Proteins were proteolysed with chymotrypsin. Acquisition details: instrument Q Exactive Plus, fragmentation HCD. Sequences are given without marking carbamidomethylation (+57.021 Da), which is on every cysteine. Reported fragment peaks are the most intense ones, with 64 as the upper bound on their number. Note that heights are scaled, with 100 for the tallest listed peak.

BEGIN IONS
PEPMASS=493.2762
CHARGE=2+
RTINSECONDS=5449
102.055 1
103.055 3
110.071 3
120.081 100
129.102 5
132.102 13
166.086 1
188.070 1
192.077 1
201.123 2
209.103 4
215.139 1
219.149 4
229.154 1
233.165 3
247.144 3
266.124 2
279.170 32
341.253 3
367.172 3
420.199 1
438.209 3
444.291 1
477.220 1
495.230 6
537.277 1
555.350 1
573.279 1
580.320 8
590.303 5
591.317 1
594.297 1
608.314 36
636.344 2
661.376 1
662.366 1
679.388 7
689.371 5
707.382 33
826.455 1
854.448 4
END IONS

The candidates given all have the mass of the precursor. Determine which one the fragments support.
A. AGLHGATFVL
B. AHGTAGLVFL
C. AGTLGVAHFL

B = AHGTAGLVFL. b and y ions that find a matching peak: 3 for A, 10 for B and 4 for C.

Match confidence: 0.99
Peak assignments:
m/z 132.102: y1 +L
m/z 279.170: y2 +F
m/z 209.103: b2 +AH
m/z 266.124: b3 +G
m/z 367.172: b4 +T
m/z 438.209: b5 +A
m/z 495.230: b6 +G
m/z 608.314: b7 +L
m/z 707.382: b8 +V
m/z 854.448: b9 +F
m/z 420.199: b5-H2O
m/z 477.220: b6-H2O
m/z 590.303: b7-H2O
m/z 689.371: b8-H2O
m/z 580.320: a7
m/z 679.388: a8
m/z 826.455: a9
m/z 219.149: int VF-CO
m/z 247.144: int VF
m/z 110.071: Imm-H
m/z 120.081: Imm-F